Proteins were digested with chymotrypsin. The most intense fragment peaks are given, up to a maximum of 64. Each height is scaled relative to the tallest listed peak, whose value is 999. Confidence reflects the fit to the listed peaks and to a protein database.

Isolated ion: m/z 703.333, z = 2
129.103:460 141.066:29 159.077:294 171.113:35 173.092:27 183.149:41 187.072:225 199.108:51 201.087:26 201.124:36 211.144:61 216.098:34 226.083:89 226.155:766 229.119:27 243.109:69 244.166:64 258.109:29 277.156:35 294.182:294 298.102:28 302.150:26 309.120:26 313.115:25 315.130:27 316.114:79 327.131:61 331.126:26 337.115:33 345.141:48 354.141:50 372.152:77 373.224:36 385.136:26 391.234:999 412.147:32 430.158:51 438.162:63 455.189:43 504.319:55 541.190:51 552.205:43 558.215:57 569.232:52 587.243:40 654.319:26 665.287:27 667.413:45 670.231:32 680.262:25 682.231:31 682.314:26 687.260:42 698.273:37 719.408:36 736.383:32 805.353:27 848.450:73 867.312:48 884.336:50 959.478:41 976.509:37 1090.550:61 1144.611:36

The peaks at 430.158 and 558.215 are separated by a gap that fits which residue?
The gap comes to 128.057. The residue that fits is glutamine (Q), residue mass 128.059.

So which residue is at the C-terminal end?
F, that is, phenylalanine.

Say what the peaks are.
294.18 is y2 +KF | 391.23 is y3 +P | 504.32 is y4 +I | 719.41 is y6 +NT | 848.45 is y7 +E | 976.51 is y8 +Q | 1090.55 is y9 +N | 187.07 is b2 +DA | 316.11 is b3 +E | 430.16 is b4 +N | 558.22 is b5 +Q | 687.26 is b6 +E | 277.16 is y2-NH3 | 373.22 is y3-H2O | 959.48 is y8-NH3 | 298.10 is b3-H2O | 412.15 is b4-H2O | 541.19 is b5-NH3 | 670.23 is b6-NH3 | 884.34 is b8-H2O | 159.08 is a2 | 173.09 is int AE-CO | 183.15 is int IP-CO | 201.09 is int AE | 211.14 is int IP | 216.10 is int NT | 226.16 is int PK | 243.11 is int NQ | 258.11 is int QE | 315.13 is int AEN | 327.13 is int ENT-H2O | 345.14 is int ENT | 354.14 is int ENQ-H2O | 372.15 is int ENQ

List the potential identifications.
1) DAENQENTIPKF (near certain)

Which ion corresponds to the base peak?
The identity of the m/z 391.234 peak is y3: the last 3 residues (PKF), charge 1+.

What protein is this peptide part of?
Vitellogenin-6 (vit-6, P18948), residues 1492 to 1503.

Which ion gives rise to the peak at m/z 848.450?
The peak at m/z 848.450 belongs to y7, i.e. the last 7 residues (ENTIPKF), charge 1+.